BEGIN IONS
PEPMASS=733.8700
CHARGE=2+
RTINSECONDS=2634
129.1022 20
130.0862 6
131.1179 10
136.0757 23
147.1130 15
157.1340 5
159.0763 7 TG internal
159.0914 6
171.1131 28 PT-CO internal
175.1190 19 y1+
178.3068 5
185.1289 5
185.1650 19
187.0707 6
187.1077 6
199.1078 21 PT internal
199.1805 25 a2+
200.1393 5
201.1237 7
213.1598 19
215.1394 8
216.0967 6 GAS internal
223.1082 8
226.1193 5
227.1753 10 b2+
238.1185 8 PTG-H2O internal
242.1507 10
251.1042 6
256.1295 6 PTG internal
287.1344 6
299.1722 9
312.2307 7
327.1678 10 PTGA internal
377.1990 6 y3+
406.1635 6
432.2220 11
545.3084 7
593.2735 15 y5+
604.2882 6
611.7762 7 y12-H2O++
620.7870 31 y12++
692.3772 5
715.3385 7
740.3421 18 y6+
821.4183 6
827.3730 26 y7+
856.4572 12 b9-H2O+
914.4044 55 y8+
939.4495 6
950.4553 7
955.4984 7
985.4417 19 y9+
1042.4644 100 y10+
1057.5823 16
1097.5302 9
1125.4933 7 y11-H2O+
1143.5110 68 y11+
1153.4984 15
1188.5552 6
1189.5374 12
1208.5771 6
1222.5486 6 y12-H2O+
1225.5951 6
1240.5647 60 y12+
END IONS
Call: LLPTGASSFSEAMR (confidence 99%)
Modified residues: none
Theoretical neutral mass: 1465.7235 Da
Cleavages seen: 10 of 13
Cleavage: one end was not made by the enzyme
Stretches of unproven order: S10-E11, A12-M13

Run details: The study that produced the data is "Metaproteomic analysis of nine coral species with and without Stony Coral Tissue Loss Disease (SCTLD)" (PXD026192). Metaproteomic survey of the coral holobiont in nine reef-building coral species sampled as apparently healthy colonies or colonies with Stony Coral Tissue Loss Disease (SCTLD), to find molecular traits of disease progression shared across species. The runs here cover six species. Sample details: organism: Pseudodiploria strigosa; material: coral nubbin (tissue with skeleton). Peptides were generated by digestion with trypsin. The mass spectrometer was Orbitrap Fusion Lumos.